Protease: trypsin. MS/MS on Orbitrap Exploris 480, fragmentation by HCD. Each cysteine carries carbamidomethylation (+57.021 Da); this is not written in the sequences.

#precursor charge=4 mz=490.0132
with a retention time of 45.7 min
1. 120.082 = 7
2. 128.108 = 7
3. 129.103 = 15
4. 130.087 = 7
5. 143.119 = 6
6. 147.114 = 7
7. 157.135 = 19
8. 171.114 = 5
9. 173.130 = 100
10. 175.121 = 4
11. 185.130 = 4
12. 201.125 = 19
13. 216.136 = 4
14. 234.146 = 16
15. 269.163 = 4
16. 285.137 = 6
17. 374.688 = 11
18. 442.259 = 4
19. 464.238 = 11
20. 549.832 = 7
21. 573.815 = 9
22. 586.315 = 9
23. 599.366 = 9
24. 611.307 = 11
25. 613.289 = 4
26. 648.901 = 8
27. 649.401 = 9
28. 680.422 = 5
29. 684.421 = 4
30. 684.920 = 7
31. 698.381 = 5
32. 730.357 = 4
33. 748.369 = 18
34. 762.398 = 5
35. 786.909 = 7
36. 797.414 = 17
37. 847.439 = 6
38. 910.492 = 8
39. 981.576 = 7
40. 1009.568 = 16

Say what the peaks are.
147.114 is y1, 234.146 is y2, 464.238 is y4, 611.307 is y5, 748.369 is y6, 374.688 is y6^2, 847.439 is y7, 786.909 is y13^2, 586.315 is y15^3, 201.125 is b2, 129.103 is y1-H2O, 130.087 is y1-NH3, 216.136 is y2-H2O, 730.357 is y6-H2O, 173.130 is a2, 157.135 is internal IA-CO, 185.130 is internal IA, 285.137 is internal HF, 120.082 is imm(F)

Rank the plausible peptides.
{"SIAIMRPNNLVHFTESK": "99%"}

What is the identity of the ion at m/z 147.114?
The ion y1 accounts for m/z 147.114: the last residue (K), charge 1+.

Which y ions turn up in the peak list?
y1, y2, y4, y5, y6, y7, y13 and y15.

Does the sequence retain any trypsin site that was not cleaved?
None present.

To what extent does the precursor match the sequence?
theoretical_mz=490.0136; error=-0.7 ppm.